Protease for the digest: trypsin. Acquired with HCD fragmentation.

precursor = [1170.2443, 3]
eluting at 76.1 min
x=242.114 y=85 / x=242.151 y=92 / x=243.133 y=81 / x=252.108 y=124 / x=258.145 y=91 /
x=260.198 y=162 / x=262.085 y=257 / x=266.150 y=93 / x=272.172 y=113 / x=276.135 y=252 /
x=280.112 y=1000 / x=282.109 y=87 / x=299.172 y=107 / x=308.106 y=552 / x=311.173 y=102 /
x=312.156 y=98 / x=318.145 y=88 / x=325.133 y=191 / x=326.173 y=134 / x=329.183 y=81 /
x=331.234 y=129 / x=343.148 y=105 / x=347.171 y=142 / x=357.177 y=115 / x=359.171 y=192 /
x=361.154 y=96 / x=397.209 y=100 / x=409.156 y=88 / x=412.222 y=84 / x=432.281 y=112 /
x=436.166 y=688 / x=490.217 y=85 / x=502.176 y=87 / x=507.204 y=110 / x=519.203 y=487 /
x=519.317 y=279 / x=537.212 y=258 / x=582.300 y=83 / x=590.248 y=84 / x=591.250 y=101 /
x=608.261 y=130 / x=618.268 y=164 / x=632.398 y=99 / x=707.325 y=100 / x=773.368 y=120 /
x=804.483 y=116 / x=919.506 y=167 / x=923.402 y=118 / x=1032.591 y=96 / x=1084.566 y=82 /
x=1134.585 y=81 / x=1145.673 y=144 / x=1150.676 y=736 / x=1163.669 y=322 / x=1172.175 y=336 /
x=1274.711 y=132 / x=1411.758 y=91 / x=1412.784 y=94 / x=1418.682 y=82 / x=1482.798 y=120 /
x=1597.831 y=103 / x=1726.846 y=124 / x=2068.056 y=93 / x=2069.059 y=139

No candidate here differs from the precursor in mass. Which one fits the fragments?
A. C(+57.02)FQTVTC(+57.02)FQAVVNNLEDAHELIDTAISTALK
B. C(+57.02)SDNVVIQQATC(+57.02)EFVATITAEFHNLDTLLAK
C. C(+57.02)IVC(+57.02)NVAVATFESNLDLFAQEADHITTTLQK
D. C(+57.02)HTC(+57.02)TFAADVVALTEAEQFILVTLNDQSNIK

Option: A; peptide: C(+57.02)FQTVTC(+57.02)FQAVVNNLEDAHELIDTAISTALK. Count the b and y ions that match: 17 for A, 1 for B, 1 for C and 1 for D.

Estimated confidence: 0.99
Interpreted peaks: 243.13 -> LE internal | 260.20 -> y2 | 262.09 -> TC(+57.02) internal | 276.14 -> FQ internal | 280.11 -> a2 | 299.17 -> QAV internal | 308.11 -> b2 | 311.17 -> QTV-H2O internal | 329.18 -> QTV internal | 331.23 -> y3 | 347.17 -> FQA internal | 357.18 -> NLE internal | 361.15 -> VTC(+57.02) internal | 409.16 -> TC(+57.02)F internal | 432.28 -> y4 | 436.17 -> b3 | 507.20 -> C(+57.02)FQA internal | 519.20 -> b4-H2O | 519.32 -> y5 | 537.21 -> b4 | 618.27 -> b5-H2O | 632.40 -> y6 | 804.48 -> y8 | 919.51 -> y9 | 1032.59 -> y10 | 1145.67 -> y11 | 1274.71 -> y12 | 1411.76 -> y13 | 1482.80 -> y14 | 1597.83 -> y15 | 2068.06 -> y19 | 2069.06 -> y19 M+1